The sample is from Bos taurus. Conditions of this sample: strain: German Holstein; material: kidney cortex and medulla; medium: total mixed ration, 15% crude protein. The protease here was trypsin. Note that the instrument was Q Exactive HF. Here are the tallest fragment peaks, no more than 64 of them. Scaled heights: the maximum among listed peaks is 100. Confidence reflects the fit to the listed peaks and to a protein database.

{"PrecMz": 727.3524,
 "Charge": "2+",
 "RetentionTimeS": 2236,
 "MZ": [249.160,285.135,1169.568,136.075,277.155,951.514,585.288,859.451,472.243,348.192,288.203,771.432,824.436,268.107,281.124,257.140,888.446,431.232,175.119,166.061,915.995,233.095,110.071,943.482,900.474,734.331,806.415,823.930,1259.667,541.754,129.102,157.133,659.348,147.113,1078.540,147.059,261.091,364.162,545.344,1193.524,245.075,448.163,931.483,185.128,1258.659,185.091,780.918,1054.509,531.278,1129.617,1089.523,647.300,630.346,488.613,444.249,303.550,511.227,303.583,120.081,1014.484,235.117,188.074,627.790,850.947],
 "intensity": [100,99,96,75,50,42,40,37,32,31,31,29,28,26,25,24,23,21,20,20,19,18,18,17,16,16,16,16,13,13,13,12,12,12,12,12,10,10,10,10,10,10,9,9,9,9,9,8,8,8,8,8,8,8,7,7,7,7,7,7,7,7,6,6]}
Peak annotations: y1 175.119 | y4 431.232 | y6 659.348 | y7 806.415 | y8 943.482 | y8++ 472.243 | y10 1169.568 | y10++ 585.288 | b2 285.135 | b4 511.227 | y9-H2O 1054.509 | a2 257.140 | internal-HPE 364.162 | immonium H 110.071 | immonium F 120.081
Top hit: FHPEHFLDAQGR (prob. 99%)
Modifications: none
Chemical formula: C66H92N20O18
Mass error: +0.3 ppm
Backbone bonds with an ion: 6 of 11
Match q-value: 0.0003
Neutral mass: 1452.690 Da
Stretches of unproven order: F1-H2, P3-E4, L7-D8, A9-G11